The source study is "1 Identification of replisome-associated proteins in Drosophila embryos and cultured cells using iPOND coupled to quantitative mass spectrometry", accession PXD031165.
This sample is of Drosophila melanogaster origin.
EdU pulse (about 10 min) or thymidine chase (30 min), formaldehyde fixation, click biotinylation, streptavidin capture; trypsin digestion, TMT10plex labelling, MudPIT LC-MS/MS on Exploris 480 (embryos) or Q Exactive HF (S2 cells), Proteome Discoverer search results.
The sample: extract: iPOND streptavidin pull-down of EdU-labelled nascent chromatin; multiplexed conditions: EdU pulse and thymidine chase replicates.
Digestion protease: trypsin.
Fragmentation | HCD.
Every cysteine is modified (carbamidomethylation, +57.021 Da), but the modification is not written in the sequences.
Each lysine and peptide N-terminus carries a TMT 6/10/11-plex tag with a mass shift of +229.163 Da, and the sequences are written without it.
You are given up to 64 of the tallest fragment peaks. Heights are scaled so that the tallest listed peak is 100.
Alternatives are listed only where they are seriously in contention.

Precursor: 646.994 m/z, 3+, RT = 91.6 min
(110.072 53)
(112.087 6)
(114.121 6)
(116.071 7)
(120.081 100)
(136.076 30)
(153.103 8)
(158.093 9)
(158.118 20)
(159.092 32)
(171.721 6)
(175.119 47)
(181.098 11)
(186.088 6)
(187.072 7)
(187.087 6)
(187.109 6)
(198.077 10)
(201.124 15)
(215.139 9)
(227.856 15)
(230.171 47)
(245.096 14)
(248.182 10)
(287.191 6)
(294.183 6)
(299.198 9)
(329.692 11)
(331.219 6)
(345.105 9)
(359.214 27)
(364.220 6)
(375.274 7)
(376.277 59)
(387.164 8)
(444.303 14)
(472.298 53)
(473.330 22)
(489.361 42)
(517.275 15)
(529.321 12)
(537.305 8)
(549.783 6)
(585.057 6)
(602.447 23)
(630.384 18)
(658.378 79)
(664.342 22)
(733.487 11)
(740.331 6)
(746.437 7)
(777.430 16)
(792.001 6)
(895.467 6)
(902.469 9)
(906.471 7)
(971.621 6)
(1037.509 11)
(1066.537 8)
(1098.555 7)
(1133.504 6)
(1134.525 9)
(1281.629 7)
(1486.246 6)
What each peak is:
m/z 112.087: imm. R-NH3
m/z 120.081: imm. F
m/z 158.093: y1-NH3
m/z 159.092: imm. W
m/z 175.119: y1
m/z 230.171: whole tag
m/z 245.096: int PM(ox)
m/z 331.219: a1
m/z 359.214: b1
m/z 387.164: y3-NH3
m/z 444.303: a2
m/z 472.298: b2
m/z 517.275: y4
m/z 630.384: a3
m/z 658.378: b3
m/z 664.342: y5
m/z 777.430: y6
m/z 902.469: b5
m/z 906.471: y7
m/z 1037.509: y8
m/z 1098.555: b7-CH4SO
Suggested sequence: EIWPM(ox)MELFLNDR
Assignment confidence: 0.98
Intensity explained: 51% | Taxon: Drosophila melanogaster | Order taken from the database: P4-M5, L10-D12